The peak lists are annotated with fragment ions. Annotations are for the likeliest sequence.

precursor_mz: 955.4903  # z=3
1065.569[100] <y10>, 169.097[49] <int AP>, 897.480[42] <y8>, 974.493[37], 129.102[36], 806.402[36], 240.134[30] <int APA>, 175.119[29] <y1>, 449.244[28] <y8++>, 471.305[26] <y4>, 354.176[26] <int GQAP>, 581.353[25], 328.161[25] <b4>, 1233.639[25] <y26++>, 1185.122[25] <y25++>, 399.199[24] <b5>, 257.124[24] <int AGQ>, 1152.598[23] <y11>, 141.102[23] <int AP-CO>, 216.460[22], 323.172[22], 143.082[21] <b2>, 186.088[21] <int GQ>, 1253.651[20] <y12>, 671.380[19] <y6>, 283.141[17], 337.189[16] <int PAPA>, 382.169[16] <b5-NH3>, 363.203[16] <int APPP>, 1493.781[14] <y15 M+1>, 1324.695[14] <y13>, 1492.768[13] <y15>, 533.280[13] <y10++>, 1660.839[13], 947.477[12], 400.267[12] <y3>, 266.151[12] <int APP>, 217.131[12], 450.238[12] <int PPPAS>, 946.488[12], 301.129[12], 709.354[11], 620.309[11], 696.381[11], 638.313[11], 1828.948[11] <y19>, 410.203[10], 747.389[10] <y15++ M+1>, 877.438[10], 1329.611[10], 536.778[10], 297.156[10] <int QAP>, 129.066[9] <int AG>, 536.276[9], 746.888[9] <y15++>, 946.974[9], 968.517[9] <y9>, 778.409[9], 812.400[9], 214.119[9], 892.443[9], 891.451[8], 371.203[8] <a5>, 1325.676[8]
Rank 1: AAGQAPPPASTSPAPAPAATSPAPEAEAPKR
Confidence: firm
Not ruled out: n/a
PTMs: none
Formula: C124H198N36O42
Calculated mass: 2863.4464 Da
Bond coverage: 16 of 30
Protein match: Eukaryotic translation initiation factor 3 subunit A (TIF32, A0A4Q4NQL8)
Order taken from the database: G3-Q4, P7-S12, P13-A16, P17-A18, P24-E25, A26-E27, P29-K30

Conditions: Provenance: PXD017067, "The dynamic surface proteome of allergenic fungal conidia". The study profiles surface-exposed and secreted proteins of allergenic fungal conidia by trypsin shaving, comparing the Aspergillus fumigatus surface proteome across growth temperatures and germination stages, and extends the comparison to Alternaria alternata, Penicillium rubens and Cladosporium herbarum. Recorded for this sample: organism: Alternaria alternata; material: resting conidia. The proteins were cleaved with trypsin. These spectra were measured on Q Exactive.